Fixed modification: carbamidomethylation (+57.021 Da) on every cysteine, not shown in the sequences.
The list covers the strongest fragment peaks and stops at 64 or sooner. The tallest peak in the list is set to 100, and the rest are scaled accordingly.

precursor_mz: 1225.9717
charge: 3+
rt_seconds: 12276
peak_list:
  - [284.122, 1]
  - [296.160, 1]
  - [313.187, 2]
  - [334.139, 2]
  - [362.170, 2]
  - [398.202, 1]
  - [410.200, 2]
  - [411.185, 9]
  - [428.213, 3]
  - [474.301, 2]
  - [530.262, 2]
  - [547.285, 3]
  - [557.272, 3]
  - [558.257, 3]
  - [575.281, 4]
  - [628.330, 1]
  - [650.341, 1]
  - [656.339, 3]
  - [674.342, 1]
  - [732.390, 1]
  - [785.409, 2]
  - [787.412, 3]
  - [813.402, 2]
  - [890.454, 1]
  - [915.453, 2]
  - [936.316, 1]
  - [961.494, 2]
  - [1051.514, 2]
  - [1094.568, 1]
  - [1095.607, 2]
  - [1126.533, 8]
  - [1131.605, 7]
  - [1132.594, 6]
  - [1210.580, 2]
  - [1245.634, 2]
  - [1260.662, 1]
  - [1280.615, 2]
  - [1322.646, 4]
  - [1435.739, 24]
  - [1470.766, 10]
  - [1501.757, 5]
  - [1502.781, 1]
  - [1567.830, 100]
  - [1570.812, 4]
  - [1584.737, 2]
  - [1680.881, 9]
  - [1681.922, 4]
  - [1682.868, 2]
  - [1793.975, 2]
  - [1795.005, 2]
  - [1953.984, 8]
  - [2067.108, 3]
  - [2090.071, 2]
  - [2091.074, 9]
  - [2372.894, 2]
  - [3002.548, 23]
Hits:
  QLADFVPLVGGPEYVHCLLPPLEGLASAEETVVR 0.90
Modifications: only the fixed ones
Formula: C167H263N41O50S
Theoretical neutral mass: 3674.9018 Da
Backbone bonds with an ion: 14 of 33
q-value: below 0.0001
Species: Schistosoma mansoni
Assigned peaks: internal-GPE (284.122), b3-NH3 (296.160), b3 (313.187), internal-ADF (334.139), internal-DFV (362.170), b4-H2O (410.200), b4-NH3 (411.185), b4 (428.213), y4 (474.301), a5 (547.285), b5-H2O (557.272), b5-NH3 (558.257), b5 (575.281), b6-H2O (656.339), b6 (674.342), y6 (732.390), y7-H2O (785.409), y8 (890.454), y9 (961.494), b20-H2O(2+) (1094.568), y11 (1131.605), y12 (1260.662), y14 (1470.766), y28(2+) (1501.757), y15 (1567.830), y17 (1793.975), y19 (2091.074), y28 (3002.548)

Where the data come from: Source organism: Schistosoma mansoni. Recorded for this sample: material: male head; time: adult, 45 days after mouse infection; sex: male. Enzymatic digestion was performed using trypsin.